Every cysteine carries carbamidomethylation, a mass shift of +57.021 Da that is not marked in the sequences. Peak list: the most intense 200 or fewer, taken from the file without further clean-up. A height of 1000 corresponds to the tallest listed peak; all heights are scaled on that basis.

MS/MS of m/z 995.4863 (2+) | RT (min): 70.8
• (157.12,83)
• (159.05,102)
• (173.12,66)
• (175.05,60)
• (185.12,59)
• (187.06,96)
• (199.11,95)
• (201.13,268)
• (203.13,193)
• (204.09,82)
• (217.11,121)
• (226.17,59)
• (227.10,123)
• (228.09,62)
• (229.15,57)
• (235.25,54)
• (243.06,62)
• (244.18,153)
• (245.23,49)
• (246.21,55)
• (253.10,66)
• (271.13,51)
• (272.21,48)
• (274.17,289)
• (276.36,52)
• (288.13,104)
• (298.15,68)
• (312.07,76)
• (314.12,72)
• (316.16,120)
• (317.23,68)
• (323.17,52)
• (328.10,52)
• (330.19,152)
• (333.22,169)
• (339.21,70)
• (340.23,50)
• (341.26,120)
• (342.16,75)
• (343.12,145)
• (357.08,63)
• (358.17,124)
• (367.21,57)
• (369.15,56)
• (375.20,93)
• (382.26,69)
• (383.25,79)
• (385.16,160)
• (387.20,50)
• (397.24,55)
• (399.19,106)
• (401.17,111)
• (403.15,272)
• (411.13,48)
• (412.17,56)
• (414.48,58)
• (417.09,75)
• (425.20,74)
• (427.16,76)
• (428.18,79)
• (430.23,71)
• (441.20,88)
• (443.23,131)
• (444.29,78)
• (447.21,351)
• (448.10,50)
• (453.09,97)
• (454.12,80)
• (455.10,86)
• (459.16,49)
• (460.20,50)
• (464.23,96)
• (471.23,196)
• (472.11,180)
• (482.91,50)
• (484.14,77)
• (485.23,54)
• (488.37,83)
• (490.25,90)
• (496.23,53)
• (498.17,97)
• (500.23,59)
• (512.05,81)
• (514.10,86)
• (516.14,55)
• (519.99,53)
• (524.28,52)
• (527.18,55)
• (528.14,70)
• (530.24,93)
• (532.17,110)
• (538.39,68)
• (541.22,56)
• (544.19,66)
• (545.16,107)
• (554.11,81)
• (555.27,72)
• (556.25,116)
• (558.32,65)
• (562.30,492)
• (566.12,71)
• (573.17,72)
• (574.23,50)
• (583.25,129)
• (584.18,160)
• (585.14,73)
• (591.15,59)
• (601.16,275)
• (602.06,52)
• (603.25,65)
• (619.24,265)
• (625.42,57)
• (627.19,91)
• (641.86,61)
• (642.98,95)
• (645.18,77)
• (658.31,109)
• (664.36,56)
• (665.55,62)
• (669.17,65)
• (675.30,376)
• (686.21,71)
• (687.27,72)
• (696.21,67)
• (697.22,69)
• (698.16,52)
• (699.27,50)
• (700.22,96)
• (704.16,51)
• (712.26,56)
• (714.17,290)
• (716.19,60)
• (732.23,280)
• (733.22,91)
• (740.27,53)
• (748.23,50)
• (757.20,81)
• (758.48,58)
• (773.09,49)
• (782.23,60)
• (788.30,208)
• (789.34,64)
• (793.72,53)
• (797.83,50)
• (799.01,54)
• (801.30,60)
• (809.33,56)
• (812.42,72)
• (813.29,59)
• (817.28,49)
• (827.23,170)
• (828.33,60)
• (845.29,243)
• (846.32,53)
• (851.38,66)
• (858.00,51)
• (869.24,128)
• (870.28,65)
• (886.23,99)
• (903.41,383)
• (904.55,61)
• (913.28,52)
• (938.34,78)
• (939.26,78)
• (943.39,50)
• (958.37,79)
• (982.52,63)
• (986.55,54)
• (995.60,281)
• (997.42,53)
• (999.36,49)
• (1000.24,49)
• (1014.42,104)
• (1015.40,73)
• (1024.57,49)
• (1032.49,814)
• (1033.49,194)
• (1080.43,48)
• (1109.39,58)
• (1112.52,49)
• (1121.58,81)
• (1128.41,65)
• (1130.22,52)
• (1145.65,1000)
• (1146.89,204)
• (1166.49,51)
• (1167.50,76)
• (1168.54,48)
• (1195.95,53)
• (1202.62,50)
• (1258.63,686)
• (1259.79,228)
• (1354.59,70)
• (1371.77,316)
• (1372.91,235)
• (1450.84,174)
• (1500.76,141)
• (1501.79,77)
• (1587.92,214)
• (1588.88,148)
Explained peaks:
- immonium W, 159.05
- a2, 175.05
- b2-H2O, 185.12
- b2, 203.13
- a3, 246.21
- b3, 274.17
- y2-NH3, 316.16
- y2, 333.22
- a4, 375.20
- b4-H2O, 385.16
- b4, 403.15
- y3-NH3, 430.23
- y3, 447.21
- y3+i, 448.10
- b5, 490.25
- y4, 562.30
- b6-H2O, 601.16
- b6-H2O+i, 602.06
- b6, 619.24
- y5-NH3, 658.31
- y5, 675.30
- b7, 732.23
- b7+i, 733.22
- y6, 788.30
- y6+i, 789.34
- b8, 845.29
- b8+i, 846.32
- y7, 903.41
- y7+i, 904.55
- y8, 1032.49
- y8+i, 1033.49
- y9, 1145.65
- b11, 1202.62
- y10, 1258.63
- y10+i, 1259.79
- y11, 1371.77
- y11+i, 1372.91
- y12, 1500.76
- y12+i, 1501.79
- y13, 1587.92
- y13+i, 1588.88
Proposed peptide: SDAESELLIEDIIDNWK
Reliability: confident
Modifications: none
Theoretical neutral mass: 1988.9579 Da
Precursor error: +0.1 ppm
Explained intensity: 42%
Cleavages seen: 14 of 16
Residues the ladder does not order: S1-D2, W16-K17

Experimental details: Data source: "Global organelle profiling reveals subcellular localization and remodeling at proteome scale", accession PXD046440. Species in the dataset: Homo sapiens and Human coronavirus OC43. Recorded for this sample: strain: HEK293; material: cells. Proteins were digested with trypsin. Instrument and fragmentation method: Orbitrap Fusion Lumos, HCD. The fragment scans are low resolution (about ±0.5 m/z).